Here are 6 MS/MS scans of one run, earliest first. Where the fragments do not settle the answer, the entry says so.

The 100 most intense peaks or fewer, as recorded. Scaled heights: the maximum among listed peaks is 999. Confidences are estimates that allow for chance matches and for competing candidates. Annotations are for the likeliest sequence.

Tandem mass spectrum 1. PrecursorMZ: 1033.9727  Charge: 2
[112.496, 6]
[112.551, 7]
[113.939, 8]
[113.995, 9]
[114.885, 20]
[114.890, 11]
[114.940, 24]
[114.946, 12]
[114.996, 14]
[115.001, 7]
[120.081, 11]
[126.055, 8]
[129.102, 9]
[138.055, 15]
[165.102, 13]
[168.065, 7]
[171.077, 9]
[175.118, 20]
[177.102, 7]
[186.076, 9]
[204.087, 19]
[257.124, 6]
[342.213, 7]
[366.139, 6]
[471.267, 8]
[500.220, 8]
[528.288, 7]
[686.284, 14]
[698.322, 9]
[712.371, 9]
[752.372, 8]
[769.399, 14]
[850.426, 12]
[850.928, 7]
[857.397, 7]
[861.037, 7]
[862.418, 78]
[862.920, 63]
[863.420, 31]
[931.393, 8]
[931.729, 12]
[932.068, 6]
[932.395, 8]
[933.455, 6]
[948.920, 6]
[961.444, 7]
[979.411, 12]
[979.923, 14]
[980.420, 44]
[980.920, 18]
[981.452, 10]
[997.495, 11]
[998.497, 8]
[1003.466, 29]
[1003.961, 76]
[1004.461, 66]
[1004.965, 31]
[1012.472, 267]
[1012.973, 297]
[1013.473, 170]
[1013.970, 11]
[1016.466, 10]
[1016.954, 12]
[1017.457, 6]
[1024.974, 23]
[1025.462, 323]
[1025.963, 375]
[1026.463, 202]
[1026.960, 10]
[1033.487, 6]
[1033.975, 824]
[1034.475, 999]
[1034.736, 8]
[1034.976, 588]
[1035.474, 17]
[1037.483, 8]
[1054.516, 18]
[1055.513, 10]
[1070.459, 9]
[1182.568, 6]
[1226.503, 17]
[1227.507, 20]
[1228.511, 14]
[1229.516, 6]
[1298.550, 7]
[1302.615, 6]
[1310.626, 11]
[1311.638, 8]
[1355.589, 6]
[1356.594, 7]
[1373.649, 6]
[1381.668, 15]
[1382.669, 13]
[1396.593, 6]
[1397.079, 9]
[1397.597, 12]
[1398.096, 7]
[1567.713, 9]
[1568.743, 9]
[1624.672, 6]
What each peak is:
y1	175.118
internal GAQ	257.124
y5	471.267
b4	500.220
y6	528.288
b6	686.284
y8	712.371
y9-NH3	752.372
y9	769.399
y19 2+	862.418
y19 2+ iso1	862.920
y19 2+ iso2	863.420
y11	997.495
y11 iso1	998.497
p-H2O 2+	1024.974
p-NH3 2+	1025.462
p-NH3 2+ iso1	1025.963
p-NH3 2+ iso2	1026.463
p-NH3 2+ iso3	1026.960
p 2+	1033.975
p 2+ iso1	1034.475
p 2+ iso2	1034.976
p 2+ iso3	1035.474
y12-NH3	1037.483
y12	1054.516
y12 iso1	1055.513
b11	1070.459
y13	1182.568
b13	1298.550
y15	1310.626
y15 iso1	1311.638
b14	1355.589
b14 iso1	1356.594
y16	1381.668
y16 iso1	1382.669
y18	1567.713
Call: [Carbamyl]-QGDRGEAGAQGPMGPSGPAGAR
Confidence in the match: 0.85
Competing matches: other (0.15)
Formula: C81H131N31O31S; Calculated monoisotopic mass: 2065.9348 Da; Protein: Collagen alpha-1(II) chain (COL2A1, P02458)

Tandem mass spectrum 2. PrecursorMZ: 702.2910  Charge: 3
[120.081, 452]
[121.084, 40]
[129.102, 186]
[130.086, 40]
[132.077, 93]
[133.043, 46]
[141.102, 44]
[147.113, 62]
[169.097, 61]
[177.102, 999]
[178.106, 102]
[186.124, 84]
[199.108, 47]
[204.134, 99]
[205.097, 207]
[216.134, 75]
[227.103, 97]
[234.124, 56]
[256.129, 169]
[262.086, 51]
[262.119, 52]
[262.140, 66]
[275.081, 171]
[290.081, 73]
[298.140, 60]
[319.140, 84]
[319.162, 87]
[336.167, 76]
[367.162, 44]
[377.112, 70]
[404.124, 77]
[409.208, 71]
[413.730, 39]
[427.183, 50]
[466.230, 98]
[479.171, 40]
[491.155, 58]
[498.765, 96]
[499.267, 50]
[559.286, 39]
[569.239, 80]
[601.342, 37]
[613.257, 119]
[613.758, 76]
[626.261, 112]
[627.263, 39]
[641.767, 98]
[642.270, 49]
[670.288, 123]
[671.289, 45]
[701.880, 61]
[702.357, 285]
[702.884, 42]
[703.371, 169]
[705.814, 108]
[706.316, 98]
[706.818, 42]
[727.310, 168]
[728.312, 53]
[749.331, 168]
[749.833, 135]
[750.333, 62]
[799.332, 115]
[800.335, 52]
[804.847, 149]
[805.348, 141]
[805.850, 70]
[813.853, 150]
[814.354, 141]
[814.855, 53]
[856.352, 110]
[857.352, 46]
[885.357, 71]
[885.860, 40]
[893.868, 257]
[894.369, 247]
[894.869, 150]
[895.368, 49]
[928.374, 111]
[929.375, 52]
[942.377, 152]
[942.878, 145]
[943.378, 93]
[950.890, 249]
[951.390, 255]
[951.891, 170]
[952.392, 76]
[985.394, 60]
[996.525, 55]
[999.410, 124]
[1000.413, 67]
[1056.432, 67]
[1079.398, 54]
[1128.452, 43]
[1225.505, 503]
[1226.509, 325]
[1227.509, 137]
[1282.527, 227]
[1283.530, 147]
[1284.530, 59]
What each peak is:
immonium F	120.081
immonium F iso1	121.084
y1-H2O	129.102
y1-NH3	130.086
immonium C(cam)	133.043
y1	147.113
a2	177.102
a2 iso1	178.106
internal PE-CO	199.108
b2	205.097
internal PE	227.103
internal FN-CO	234.124
internal TC[Carbamidomethyl]	262.086
internal FN	262.119
y2	262.140
internal NC[Carbamidomethyl]	275.081
internal C[Carbamidomethyl]E	290.081
internal PEA	298.140
b3	319.140
internal C[Carbamidomethyl]ES	377.112
internal NC[Carbamidomethyl]E	404.124
y3	409.208
internal PEAE	427.183
b4	479.171
internal NC[Carbamidomethyl]ES	491.155
y4	569.239
y10 2+	613.257
y10 2+ iso1	613.758
y5	670.288
y5 iso1	671.289
y11 2+	705.814
y11 2+ iso1	706.316
y11 2+ iso2	706.818
y12 2+	749.331
y12 2+ iso1	749.833
y12 2+ iso2	750.333
y6	799.332
y6 iso1	800.335
y13-H2O 2+	804.847
y13-H2O 2+ iso1	805.348
y13-H2O 2+ iso2	805.850
y13 2+	813.853
y13 2+ iso1	814.354
y13 2+ iso2	814.855
y14-NH3 2+	885.357
y14-NH3 2+ iso1	885.860
y14 2+	893.868
y14 2+ iso1	894.369
y14 2+ iso2	894.869
y14 2+ iso3	895.368
y7	928.374
y7 iso1	929.375
y15-NH3 2+	942.377
y15-NH3 2+ iso1	942.878
y15-NH3 2+ iso2	943.378
y15 2+	950.890
y15 2+ iso1	951.390
y15 2+ iso2	951.891
y15 2+ iso3	952.392
y8	999.410
y8 iso1	1000.413
y9	1128.452
y10	1225.505
y10 iso1	1226.509
y10 iso2	1227.509
Call: GFNC[Carbamidomethyl]ESK[Carbamidomethyl]PEAEETC[Carbamidomethyl]FDK
Confidence in the match: 0.70
Competing matches: other (0.30)

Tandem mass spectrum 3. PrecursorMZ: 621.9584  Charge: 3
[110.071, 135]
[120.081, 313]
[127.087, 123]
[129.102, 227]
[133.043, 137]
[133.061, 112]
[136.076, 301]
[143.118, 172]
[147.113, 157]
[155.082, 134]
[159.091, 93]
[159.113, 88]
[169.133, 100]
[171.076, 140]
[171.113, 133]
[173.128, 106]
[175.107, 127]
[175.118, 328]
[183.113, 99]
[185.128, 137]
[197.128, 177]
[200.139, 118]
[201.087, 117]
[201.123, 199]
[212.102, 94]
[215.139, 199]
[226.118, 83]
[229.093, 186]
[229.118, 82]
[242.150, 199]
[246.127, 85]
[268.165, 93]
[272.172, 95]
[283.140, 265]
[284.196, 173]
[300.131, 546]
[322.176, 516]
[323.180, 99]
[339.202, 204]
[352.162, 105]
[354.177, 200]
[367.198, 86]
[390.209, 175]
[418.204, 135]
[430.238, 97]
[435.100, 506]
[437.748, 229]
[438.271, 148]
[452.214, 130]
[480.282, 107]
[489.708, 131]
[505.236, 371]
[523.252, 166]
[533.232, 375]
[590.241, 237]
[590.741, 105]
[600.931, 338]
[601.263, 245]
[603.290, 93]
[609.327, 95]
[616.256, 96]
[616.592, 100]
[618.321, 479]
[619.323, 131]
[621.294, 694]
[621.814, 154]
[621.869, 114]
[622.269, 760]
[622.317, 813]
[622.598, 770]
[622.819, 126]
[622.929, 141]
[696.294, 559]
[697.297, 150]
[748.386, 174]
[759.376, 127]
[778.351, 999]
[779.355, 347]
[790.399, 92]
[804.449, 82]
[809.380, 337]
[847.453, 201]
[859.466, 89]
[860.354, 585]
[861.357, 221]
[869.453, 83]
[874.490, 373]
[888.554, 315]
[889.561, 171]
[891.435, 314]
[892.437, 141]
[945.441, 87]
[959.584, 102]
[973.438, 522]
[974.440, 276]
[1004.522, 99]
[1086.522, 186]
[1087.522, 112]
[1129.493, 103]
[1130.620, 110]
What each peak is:
immonium C(cam)	133.043
immonium Y	136.076
y1	175.118
y3	390.209
y4	505.236
y5	618.321
y5 iso1	619.323
y6	778.351
y6 iso1	779.355
b7	860.354
b7 iso1	861.357
y7	891.435
y7 iso1	892.437
a8	945.441
b8	973.438
b8 iso1	974.440
y8	1004.522
b9	1086.522
b9 iso1	1087.522
Call: ADRD[Dehydrated]QYELLC[Carbamidomethyl]LDNTR
Confidence in the match: 0.35
Competing matches: AD[Dehydrated]RDQYELLC[Carbamidomethyl]LDNTR (0.35); ADRDQYE[Dehydrated]LLC[Carbamidomethyl]LDNTR (0.20); other (0.10)
Positional isomers that this scan does not fully resolve.
Protein: Serotransferrin (TF, P02787)

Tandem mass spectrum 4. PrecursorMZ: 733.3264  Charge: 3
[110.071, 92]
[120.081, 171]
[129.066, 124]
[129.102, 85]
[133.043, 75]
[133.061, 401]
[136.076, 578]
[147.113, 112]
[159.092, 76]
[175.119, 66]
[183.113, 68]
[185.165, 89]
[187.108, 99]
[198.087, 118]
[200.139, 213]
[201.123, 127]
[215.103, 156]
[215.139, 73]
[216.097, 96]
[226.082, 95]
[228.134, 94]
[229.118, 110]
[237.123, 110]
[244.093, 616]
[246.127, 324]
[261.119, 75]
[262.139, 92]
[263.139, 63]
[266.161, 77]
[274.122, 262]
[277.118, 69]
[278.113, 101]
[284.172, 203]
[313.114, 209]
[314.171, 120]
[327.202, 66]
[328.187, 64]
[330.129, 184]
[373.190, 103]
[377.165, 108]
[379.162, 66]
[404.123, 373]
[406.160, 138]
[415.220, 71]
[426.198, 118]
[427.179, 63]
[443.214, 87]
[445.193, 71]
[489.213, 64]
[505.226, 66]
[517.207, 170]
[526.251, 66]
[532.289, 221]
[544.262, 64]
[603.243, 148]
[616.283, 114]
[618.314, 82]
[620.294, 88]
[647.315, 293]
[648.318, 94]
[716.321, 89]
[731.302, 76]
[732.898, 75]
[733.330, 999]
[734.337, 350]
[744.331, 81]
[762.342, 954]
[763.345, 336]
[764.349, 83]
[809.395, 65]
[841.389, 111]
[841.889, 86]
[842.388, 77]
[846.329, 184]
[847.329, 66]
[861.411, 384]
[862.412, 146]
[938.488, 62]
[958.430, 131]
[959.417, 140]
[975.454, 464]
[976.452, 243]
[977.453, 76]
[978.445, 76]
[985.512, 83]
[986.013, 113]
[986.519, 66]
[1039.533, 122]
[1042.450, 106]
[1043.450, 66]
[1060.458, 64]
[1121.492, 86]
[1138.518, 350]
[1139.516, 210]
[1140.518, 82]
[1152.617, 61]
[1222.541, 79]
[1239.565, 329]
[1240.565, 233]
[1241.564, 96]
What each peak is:
immonium H	110.071
immonium F	120.081
y1-H2O	129.102
immonium C(cam)	133.043
immonium Y	136.076
y1	147.113
internal VD-CO	187.108
internal DI-CO	201.123
internal VD	215.103
internal IT	215.139
a2	216.097
b2-H2O	226.082
internal DI	229.118
b2	244.093
internal C[Carbamidomethyl]I-CO	246.127
y2-H2O	266.161
internal C[Carbamidomethyl]I	274.122
internal YN	278.113
y2	284.172
internal IVD	328.187
internal VDD	330.129
internal C[Carbamidomethyl]IV	373.190
internal TYN	379.162
b3	404.123
internal IVDD	443.214
internal DDIT	445.193
a4	489.213
b4	517.207
y4	532.289
y5	647.315
y5 iso1	648.318
b6	731.302
p 3+	733.330
y6-H2O	744.331
y6	762.342
y6 iso1	763.345
y6 iso2	764.349
y14 2+	841.389
y14 2+ iso1	841.889
y14 2+ iso2	842.388
b7	846.329
b7 iso1	847.329
y7	861.411
y7 iso1	862.412
y8-NH3	958.430
b8	959.417
y8	975.454
y8 iso1	976.452
y8 iso2	977.453
b9-H2O	1042.450
b9-H2O iso1	1043.450
b9	1060.458
y9-NH3	1121.492
y9	1138.518
y9 iso1	1139.516
y9 iso2	1140.518
y10-NH3	1222.541
y10	1239.565
y10 iso1	1240.565
y10 iso2	1241.564
Call: DQC[Carbamidomethyl]IVDDITYNVN[Deamidated]DTFHK
Confidence in the match: 0.99
Formula: C94H140N24O35S; Calculated monoisotopic mass: 2196.9634 Da; Protein: Fibronectin (FN1, P02751)

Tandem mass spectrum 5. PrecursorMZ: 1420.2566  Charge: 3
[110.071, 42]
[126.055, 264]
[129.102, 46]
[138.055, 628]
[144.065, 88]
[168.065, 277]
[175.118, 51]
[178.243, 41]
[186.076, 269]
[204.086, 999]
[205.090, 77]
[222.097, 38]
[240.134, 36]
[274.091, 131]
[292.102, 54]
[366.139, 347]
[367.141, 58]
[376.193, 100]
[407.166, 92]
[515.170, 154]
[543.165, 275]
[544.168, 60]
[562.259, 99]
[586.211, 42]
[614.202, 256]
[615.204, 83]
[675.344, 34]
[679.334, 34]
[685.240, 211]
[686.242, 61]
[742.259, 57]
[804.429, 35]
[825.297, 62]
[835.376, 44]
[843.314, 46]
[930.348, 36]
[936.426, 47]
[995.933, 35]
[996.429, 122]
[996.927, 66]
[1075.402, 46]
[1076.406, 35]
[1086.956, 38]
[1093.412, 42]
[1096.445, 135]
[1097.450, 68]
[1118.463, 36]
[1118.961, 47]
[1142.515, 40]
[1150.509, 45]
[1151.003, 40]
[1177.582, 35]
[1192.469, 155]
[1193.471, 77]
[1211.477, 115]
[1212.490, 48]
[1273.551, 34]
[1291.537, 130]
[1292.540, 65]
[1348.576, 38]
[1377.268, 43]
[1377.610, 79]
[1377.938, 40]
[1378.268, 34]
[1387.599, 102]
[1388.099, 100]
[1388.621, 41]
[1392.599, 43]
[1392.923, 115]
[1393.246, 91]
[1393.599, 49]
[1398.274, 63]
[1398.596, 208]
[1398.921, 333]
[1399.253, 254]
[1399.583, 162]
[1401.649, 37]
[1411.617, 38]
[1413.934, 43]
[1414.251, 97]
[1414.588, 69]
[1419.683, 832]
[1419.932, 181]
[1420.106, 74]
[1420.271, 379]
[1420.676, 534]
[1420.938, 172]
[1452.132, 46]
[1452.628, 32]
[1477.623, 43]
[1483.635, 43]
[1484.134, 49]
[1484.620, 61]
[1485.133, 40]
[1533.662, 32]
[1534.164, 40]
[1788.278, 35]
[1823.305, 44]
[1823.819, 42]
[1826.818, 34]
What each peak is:
immonium H	110.071
y1	175.118
y4	376.193
y6	562.259
y7	675.344
y8	835.376
y9	936.426
y10	1096.445
y10 iso1	1097.450
y11	1211.477
y11 iso1	1212.490
b24-NH3 2+	1392.599
p-CH4SO 3+	1398.596
p-CH4SO 3+ iso1	1398.921
p-CH4SO 3+ iso2	1399.253
p-CH4SO 3+ iso3	1399.583
p-H2O 3+	1413.934
p-NH3 3+	1414.251
p-NH3 3+ iso1	1414.588
p 3+	1419.932
p 3+ iso1	1420.271
Call: C[Carbamidomethyl]FDHAAGTSYVVGETWEKPYQGWMM[Oxidation]VDC[Carbamidomethyl]TC[Carbamidomethyl]LGEGSGR at M+1
Confidence in the match: 0.70
Competing matches: C[Carbamidomethyl]FDHAAGTSYVVGETWEKPYQGWM[Oxidation]MVDC[Carbamidomethyl]TC[Carbamidomethyl]LGEGSGR at M+1 (0.15); other (0.15)
Positional isomers that this scan does not fully resolve.

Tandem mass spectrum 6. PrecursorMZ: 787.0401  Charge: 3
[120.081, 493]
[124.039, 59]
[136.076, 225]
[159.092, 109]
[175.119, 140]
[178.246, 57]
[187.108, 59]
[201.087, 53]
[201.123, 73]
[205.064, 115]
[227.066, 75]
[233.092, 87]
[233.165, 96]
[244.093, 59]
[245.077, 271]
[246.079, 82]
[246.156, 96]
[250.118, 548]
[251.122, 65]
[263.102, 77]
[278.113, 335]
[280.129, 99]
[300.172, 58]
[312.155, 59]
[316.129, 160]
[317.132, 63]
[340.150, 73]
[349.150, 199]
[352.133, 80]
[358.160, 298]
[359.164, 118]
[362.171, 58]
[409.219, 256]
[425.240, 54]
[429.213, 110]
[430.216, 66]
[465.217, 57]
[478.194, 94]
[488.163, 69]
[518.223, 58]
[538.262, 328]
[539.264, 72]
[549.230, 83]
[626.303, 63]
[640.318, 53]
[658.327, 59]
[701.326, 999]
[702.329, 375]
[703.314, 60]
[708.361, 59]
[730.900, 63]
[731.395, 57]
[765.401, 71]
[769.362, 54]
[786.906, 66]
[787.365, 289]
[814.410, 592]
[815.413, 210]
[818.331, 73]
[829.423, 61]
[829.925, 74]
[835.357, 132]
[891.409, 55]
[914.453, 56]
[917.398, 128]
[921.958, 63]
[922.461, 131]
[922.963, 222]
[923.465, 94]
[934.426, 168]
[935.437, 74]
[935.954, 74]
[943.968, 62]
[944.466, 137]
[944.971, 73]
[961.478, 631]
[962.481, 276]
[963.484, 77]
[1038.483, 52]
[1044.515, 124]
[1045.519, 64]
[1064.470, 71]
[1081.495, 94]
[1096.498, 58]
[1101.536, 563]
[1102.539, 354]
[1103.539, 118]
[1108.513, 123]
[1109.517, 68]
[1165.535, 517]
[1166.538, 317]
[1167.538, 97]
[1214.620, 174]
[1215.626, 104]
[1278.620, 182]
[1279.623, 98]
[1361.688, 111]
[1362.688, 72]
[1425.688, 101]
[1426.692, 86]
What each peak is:
immonium F	120.081
immonium Y	136.076
y1	175.119
internal AE	201.087
internal GM[Oxidation]	205.064
y2	246.156
a2	250.118
a2 iso1	251.122
b2	278.113
b3	349.150
internal GM[Oxidation]F	352.133
internal DVF	362.171
y3	409.219
internal FLGM[Oxidation]	465.217
b4	478.194
y4	538.262
y4 iso1	539.264
b5	549.230
b11 2+	626.303
y5	701.326
y5 iso1	702.329
y6	814.410
y6 iso1	815.413
b7-NH3	818.331
b7	835.357
b8-NH3	917.398
b8	934.426
b8 iso1	935.437
y7	961.478
y7 iso1	962.481
y7 iso2	963.484
y8-CH4SO	1044.515
y8-CH4SO iso1	1045.519
b9-NH3	1064.470
b9	1081.495
y9-CH4SO	1101.536
y9-CH4SO iso1	1102.539
y9-CH4SO iso2	1103.539
y8	1108.513
y8 iso1	1109.517
y9	1165.535
y9 iso1	1166.538
y9 iso2	1167.538
y10-CH4SO	1214.620
y10-CH4SO iso1	1215.626
y10	1278.620
y10 iso1	1279.623
y11-CH4SO	1361.688
y11-CH4SO iso1	1362.688
y11	1425.688
y11 iso1	1426.692
Call: NYAEAK[Carbamyl]DVFLGM[Oxidation]FLYEYAR
Confidence in the match: 0.90
Formula: C109H155N25O32S; Calculated monoisotopic mass: 2358.0991 Da; Protein: Albumin (ALB, P02768)

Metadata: The sample was taken from Homo sapiens. Spatial proteomics of human lumbar intervertebral discs from a young and an aged cadaver, sampling 11 locations (outer and inner annulus fibrosus, nucleus pulposus and transition zone) across three disc levels to build a reference proteome and describe age-related changes. The protease used was trypsin. Instrument used: Orbitrap Fusion Lumos. Fragmentation used: HCD.